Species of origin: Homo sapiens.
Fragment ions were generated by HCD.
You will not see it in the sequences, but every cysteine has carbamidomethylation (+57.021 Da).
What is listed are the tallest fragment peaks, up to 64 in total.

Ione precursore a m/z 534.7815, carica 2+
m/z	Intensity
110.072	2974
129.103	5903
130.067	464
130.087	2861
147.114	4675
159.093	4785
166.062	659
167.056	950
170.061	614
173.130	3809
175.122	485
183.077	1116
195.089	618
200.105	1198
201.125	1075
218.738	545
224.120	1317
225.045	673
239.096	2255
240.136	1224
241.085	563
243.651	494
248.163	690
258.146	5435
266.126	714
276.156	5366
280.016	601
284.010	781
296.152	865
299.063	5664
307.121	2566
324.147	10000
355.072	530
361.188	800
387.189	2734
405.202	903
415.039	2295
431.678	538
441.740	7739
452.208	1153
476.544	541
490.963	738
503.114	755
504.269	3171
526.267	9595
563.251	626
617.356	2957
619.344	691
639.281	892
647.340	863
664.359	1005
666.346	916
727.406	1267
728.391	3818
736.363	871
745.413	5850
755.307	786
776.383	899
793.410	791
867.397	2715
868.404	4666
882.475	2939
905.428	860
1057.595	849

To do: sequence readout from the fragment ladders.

The precursor's neutral mass is 1067.548 Da, given m/z 534.7815 and charge 2+.

y ladder, read from the C-terminal end, beginning with water plus a proton (19.018):
y1 147.114: +128.096 = K
y2 276.156: +129.042 = E
y3 405.202: +129.046 = E
y4 504.269: +99.067 = V
y5 617.356: +113.087 = L/I
y6 745.413: +128.057 = Q
y7 882.475: +137.062 = H
The last y ion falls 186.08 short of MH+, which corresponds to W

b series (read from the N-terminus; start 1.007, a proton):
b2 324.147: +323.140 = a gap (could be H + W, in either order)
b3 452.208: +128.061 = Q
b5 664.359: +212.151 = a gap (could be L/I + V, in either order)
b6 793.410: +129.051 = E
Gap between the last b ion and the whole peptide (MH+, less water): 257.14 = a gap (could be A + W, or E + K, or R + T, in either order)

The matched peptide reads WHQLVEEK and has a calculated mass of 1067.540 Da. The masses do not tell L from I, so that choice is not read from the ladders.

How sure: 99%
Peaks accounted for: 110.072 [imm. H]; 129.103 [y1-H2O]; 130.087 [y1-NH3]; 147.114 [y1]; 159.093 [imm. W]; 258.146 [y2-H2O]; 266.126 [int HQ]; 276.156 [y2]; 296.152 [a2]; 324.147 [b2]; 387.189 [y3-H2O]; 405.202 [y3]; 441.740 [y7++]; 452.208 [b3]; 504.269 [y4]; 526.267 [precursor-NH3++]; 617.356 [y5]; 647.340 [b5-NH3]; 664.359 [b5]; 727.406 [y6-H2O]; 728.391 [y6-NH3]; 745.413 [y6]; 776.383 [b6-NH3]; 793.410 [b6]; 882.475 [y7]; 905.428 [b7-NH3]